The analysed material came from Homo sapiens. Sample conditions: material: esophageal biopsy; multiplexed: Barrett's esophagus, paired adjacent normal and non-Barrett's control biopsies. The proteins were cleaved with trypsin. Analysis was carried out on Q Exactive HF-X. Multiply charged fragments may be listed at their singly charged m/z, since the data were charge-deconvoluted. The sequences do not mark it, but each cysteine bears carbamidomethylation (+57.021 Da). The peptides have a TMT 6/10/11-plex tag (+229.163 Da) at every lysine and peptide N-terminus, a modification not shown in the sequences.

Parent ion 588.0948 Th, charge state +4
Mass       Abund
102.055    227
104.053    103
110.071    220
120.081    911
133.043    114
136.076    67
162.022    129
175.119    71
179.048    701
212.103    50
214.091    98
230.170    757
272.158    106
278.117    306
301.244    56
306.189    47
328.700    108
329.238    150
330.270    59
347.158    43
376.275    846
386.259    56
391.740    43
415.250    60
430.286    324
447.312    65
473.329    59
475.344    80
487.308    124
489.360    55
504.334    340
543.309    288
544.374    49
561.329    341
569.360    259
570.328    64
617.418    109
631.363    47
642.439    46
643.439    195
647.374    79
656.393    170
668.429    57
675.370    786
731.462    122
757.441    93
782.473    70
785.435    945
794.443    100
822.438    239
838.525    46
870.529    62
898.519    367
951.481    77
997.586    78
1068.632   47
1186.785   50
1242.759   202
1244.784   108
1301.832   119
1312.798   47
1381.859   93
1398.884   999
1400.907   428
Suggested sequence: VTMNFEPNKVNIQK, confident, 99%
PTMs: only the fixed ones; Molecular formula: C97[13C]12H180N23[15N]3O28S; Monoisotopic mass: 2348.3495 Da; Intensity explained: 56%; From protein: Integrin alpha-1 (ITGA1, P56199); Position in protein: 672-685; Protein's organism: Homo sapiens; Stretches of unproven order: N8-V10
Fragment assignments: 376.275 is y(1), 504.334 is y(2), 617.418 is y(3), 731.462 is y(4), 1301.832 is y(7), 1398.884 is y(8), 329.238 is b(1), 430.286 is b(2), 561.329 is b(3), 675.370 is b(4), 822.438 is b(5), 951.481 is b(6), 487.308 is y(2)-NH3, 1381.859 is y(8)-NH3, 301.244 is a(1), 647.374 is a(4), 794.443 is a(5), 212.103 is internal PN, 569.360 is internal PNK, 668.429 is internal PNKV, 782.473 is internal PNKVN, 102.055 is E immonium, 104.053 is M immonium, 120.081 is F immonium, 230.170 is intact tag